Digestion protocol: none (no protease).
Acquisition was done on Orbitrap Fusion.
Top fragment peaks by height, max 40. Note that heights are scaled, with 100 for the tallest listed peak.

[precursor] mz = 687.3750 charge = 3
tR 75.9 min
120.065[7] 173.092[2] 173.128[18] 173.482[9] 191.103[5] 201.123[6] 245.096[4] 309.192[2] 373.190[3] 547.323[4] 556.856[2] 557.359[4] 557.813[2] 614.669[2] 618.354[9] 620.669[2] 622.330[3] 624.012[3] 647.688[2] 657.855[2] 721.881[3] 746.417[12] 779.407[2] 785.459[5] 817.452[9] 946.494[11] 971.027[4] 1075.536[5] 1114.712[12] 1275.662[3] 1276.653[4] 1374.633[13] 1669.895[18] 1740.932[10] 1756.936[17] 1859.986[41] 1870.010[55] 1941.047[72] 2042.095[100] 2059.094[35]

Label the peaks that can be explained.
m/z 120.065: y1 +T
m/z 191.103: y2 +A
m/z 547.323: y5 +RSL
m/z 618.354: y6 +A
m/z 746.417: y7 +Q
m/z 817.452: y8 +A
m/z 946.494: y9 +E
m/z 1075.536: y10 +E
m/z 1275.662: y12 +SL
m/z 1859.986: y17
m/z 620.669: y17+++
m/z 201.123: b2 +SL
m/z 785.459: b7
m/z 557.813: b10++ +SLE
m/z 622.330: b11++ +E
m/z 657.855: b12++ +A
m/z 721.881: b13++ +Q
m/z 1669.895: b15 +AR
m/z 1756.936: b16 +S
m/z 1870.010: b17 +L
m/z 1941.047: b18 +A
m/z 971.027: b18++
m/z 173.092: y2-H2O
m/z 173.128: a2
m/z 245.096: internal PM[+15.9949]
m/z 373.190: internal PM[+15.9949]K

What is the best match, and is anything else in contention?
SLPM[+15.9949]KLVSLEEAQARSLAT
Match confidence: 0.99